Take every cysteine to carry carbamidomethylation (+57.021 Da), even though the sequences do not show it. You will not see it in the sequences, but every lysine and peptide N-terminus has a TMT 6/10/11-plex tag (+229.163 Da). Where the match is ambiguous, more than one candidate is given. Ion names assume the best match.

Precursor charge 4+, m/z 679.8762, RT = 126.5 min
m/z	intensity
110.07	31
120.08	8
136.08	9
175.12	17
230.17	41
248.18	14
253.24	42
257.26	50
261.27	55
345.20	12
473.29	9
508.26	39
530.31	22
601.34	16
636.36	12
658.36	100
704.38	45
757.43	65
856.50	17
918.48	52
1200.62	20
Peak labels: 175.12 (y1+), 473.29 (y5+), 530.31 (y6+), 601.34 (y7+), 658.36 (y8+), 757.43 (y9+), 856.50 (y10+), 345.20 (b1+), 508.26 (b2+), 704.38 (b4+), 918.48 (b6+), 636.36 (internal KYD), 110.07 (immonium H), 136.08 (immonium Y), 230.17 (cleaved tag)
Possible sequences:
  DYPVVDHKYDAVVVGAGGAGLR [very strong, 99%]
Mods: only the fixed ones
Molecular formula: C117[13C]8H196N30[15N]2O35
Cleavages seen: 11 of 21
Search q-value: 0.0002
Source protein: Succinate dehydrogenase (Ubiquinone) flavoprotein subunit (MGAL_10B018239, A0A8B6D2H6)
Position in protein: 57-78
Precursor neutral mass: 2715.476 Da
Order not shown by the fragments: P3-V4, V5-D6, H7-V12, G18-L21

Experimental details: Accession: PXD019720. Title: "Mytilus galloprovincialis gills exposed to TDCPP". Derived from Mytilus galloprovincialis. Sample details: run type: fraction series; material: gills; mixed conditions: control, solvent control (acetone) and TDCPP 10 µg/L at 7 and 28 days; extract: high pH reversed-phase peptide fraction; fraction: fraction 7. Protease for the digest: trypsin. The measurements were made on LTQ Orbitrap Elite.